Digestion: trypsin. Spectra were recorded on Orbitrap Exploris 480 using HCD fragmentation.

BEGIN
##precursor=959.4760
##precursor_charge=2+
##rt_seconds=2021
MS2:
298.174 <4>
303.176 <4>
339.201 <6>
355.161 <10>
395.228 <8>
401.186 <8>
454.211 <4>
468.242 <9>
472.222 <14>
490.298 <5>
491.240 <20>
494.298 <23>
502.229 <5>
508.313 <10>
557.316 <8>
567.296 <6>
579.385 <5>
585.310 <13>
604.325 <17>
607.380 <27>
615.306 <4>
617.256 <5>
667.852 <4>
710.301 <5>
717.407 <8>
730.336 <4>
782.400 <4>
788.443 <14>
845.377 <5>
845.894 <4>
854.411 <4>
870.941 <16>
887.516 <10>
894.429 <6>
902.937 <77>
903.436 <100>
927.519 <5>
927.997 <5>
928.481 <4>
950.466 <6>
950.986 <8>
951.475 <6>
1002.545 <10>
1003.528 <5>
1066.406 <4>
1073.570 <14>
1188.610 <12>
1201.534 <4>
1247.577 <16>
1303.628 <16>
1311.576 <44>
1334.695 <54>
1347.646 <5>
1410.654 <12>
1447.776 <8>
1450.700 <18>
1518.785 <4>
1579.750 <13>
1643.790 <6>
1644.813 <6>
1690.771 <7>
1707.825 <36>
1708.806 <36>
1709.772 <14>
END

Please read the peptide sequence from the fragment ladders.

From precursor m/z 959.4760 and charge 2+, the neutral mass comes to 1916.937 Da.

Beginning at water plus a proton (19.018), read the y ions from the C-terminus:
y? 303.176: +284.158 = a gap that could be Q + R
y? 491.240: +188.064 = a gap that could be G + M, or S + T
y? 604.325: +113.085 = L/I
y? 717.407: +113.082 = L/I
y? 788.443: +71.036 = A
y? 887.516: +99.073 = V
y? 1002.545: +115.029 = D
y? 1073.570: +71.025 = A
y? 1188.610: +115.040 = D
y? 1303.628: +115.018 = D
y? 1450.700: +147.072 = F
y? 1579.750: +129.050 = E
y? 1707.825: +128.075 = Q
The last y ion falls 210.12 short of MH+, which corresponds to a gap that could be L/I + P

From the N-terminus, the b series, with one proton (1.007) as its origin:
b? 339.201: +338.194 = a gap of unknown composition
b? 468.242: +129.041 = E
b? 615.306: +147.064 = F
b? 730.336: +115.030 = D
b? 845.377: +115.041 = D
b? 1201.534: +356.157 = a gap of unknown composition

What the steps support is [210.12]QEFDDADVALL[188.064][284.158]; they leave the rest open. Mass does not tell L from I, so L stands for either.

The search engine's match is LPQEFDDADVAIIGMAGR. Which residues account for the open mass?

Gap 210.12 -> LP (210.137)
Gap 188.064 -> GM (188.062)
Gap 284.158 -> AGR (284.160)
The whole peptide comes to 1916.930 Da, against 1916.937 measured.

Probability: 0.99
Interpreted peaks:
mz,ion
303.176,y3
339.201,b3
355.161,internal-PQE
468.242,b4
491.240,y5
502.229,internal-PQEF
604.325,y6
615.306,b5
617.256,internal-PQEFD
717.407,y7
730.336,b6
788.443,y8
845.377,b7
845.894,y16-NH3^2
854.411,y16^2
887.516,y9
894.429,y17-NH3^2
902.937,y17^2
903.436,y17^2 iso1
950.466,parent-H2O^2
1002.545,y10
1073.570,y11
1188.610,y12
1201.534,b11
1303.628,y13
1410.654,b13-NH3
1450.700,y14
1579.750,y15
1690.771,y16-NH3
1707.825,y16